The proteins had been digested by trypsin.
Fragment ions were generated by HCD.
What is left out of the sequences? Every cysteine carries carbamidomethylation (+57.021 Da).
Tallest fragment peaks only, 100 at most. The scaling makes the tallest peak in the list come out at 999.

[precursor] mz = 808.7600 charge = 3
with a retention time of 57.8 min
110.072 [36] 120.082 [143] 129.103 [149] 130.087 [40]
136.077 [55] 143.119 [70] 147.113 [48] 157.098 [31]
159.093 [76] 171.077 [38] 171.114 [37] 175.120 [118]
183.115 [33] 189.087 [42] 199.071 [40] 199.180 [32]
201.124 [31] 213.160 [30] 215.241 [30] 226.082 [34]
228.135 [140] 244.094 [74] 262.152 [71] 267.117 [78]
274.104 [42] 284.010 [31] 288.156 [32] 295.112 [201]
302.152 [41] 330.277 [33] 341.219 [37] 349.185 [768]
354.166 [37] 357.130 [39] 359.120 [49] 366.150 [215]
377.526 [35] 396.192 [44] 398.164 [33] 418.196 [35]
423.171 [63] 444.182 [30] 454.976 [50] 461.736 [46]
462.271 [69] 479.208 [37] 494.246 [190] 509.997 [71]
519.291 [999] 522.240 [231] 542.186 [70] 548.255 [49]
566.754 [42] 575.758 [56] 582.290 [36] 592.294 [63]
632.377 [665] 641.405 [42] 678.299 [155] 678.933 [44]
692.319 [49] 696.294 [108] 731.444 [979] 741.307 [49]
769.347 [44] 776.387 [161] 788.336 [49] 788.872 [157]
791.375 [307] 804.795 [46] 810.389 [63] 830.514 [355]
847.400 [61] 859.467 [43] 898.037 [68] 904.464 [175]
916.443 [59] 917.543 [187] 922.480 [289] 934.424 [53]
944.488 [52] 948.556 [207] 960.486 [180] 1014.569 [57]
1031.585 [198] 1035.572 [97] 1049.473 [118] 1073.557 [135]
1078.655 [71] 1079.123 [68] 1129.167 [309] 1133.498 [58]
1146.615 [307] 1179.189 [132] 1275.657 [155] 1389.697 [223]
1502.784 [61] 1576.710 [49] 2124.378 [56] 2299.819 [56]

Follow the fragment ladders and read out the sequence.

The precursor appears at m/z 808.7600 with charge 3+; its neutral mass is 2423.258 Da.

y series, reading in from the C-terminus, initial value water plus a proton (19.018):
y1 175.120: +156.102 = R
y2 262.152: +87.032 = S
y3 349.185: +87.033 = S
y4 462.271: +113.086 = L/I
y5 519.291: +57.020 = G
y6 632.377: +113.086 = L/I
y7 731.444: +99.067 = V
y8 830.514: +99.070 = V
y9 917.543: +87.029 = S
y10 1031.585: +114.042 = N
y11 1146.615: +115.030 = D
y12 1275.657: +129.042 = E
y13 1389.697: +114.040 = N
y14 1502.784: +113.087 = L/I
From the final y ion to the full peptide (MH+): 921.48 = a gap of unknown composition

b ions read from the N-terminal end; the starting point is a proton (1.007):
b2 295.112: +294.105 = a mass that would fit F + M(+15.99), or M + Y
b3 366.150: +71.038 = A
b4 423.171: +57.021 = G
b5 522.240: +99.069 = V
b 922.480: +400.240 = a gap of unknown composition

The steps fix [gap 294.105]AGV[gap 400.240]LNEDNSVVLGLSSR, where a mass stands for residues that they leave open. I and L are not distinguished.

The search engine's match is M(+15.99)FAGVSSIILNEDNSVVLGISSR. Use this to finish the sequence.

294.105 Da is M(+15.99)F, whose residues add up to 294.104.
400.240 Da is SSII, whose residues add up to 400.232.
Total: 2423.237 Da calculated, 2423.258 Da from the precursor.

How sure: 0.90
Fragment annotation: 175.120 [y1], 262.152 [y2], 349.185 [y3], 462.271 [y4], 519.291 [y5], 632.377 [y6], 731.444 [y7], 830.514 [y8], 917.543 [y9], 1031.585 [y10], 1146.615 [y11], 1275.657 [y12], 1389.697 [y13], 1502.784 [y14], 295.112 [b2], 366.150 [b3], 423.171 [b4], 522.240 [b5], 922.480 [b9], 1014.569 [y10-NH3], 302.152 [b3-CH4SO], 678.299 [b7-H2O], 791.375 [b8-H2O], 904.464 [b9-H2O], 267.117 [a2], 494.246 [a5], 129.103 [internal GV-CO], 143.119 [internal LG-CO], 157.098 [internal GV], 171.114 [internal LG], 183.115 [internal SI-H2O], 201.124 [internal SI], 213.160 [internal VL], 226.082 [internal NE-H2O], 228.135 [internal LN], 244.094 [internal NE], 288.156 [internal SSI], 341.219 [internal ILN], 359.120 [internal NED], 120.082 [imm F]